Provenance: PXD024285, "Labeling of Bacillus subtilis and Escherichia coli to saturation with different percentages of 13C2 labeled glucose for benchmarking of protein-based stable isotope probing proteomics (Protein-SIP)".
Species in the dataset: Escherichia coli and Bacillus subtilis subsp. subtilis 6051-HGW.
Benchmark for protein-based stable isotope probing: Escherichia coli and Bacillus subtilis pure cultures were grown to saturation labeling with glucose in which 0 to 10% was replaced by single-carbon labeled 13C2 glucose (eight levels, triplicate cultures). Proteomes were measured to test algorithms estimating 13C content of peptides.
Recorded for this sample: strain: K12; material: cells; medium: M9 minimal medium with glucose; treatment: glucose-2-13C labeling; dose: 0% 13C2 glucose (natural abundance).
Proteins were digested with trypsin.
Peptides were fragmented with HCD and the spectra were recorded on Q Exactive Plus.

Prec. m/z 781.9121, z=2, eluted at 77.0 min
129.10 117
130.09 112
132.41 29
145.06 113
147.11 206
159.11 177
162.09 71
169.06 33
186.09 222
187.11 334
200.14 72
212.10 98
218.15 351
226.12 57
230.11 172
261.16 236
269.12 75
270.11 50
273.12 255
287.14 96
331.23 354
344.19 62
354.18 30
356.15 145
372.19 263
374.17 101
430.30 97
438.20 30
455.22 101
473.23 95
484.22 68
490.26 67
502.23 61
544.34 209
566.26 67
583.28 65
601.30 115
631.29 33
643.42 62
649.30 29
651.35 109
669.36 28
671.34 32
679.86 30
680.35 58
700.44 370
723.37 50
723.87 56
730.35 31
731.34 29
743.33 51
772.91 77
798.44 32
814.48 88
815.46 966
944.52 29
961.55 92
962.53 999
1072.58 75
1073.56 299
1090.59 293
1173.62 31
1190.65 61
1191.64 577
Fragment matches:
ion	m/z
y1	147.11
y2	218.15
y3	331.23
y4	430.30
y5	544.34
y6	643.42
y7	700.44
y8	815.46
y9	962.53
y10	1090.59
y11	1191.64
b2	187.11
b4	372.19
b5	473.23
b6	601.30
y1-H2O	129.10
y1-NH3	130.09
y2-H2O	200.14
y8-NH3	798.44
y10-NH3	1073.56
y11-H2O	1173.62
y12-H2O++	651.35
y13-H2O++	679.86
y13-NH3++	680.35
y14-H2O++	723.37
y14-NH3++	723.87
b3-H2O	226.12
b4-H2O	354.18
b5-H2O	455.22
b6-H2O	583.28
b7-H2O	730.35
b7-NH3	731.34
a2	159.11
a4	344.19
prec-H2O++	772.91
int(SG)	145.06
int(GQ)	186.09
int(QT-H2O)	212.10
int(QT)	230.11
int(GQT-H2O)	269.12
int(SGQ)	273.12
int(GQT)	287.14
int(SGQT)	374.17
Assignment: VSGQTQFN(deam)GVNVLAK (confidence 0.99)
Mods: deamidation on N8; Formula: C68H111N19O23; Precursor mass error: -0.2 ppm; Bonds covered: 12 of 14; Protein: Flagellin (fliC, P04949)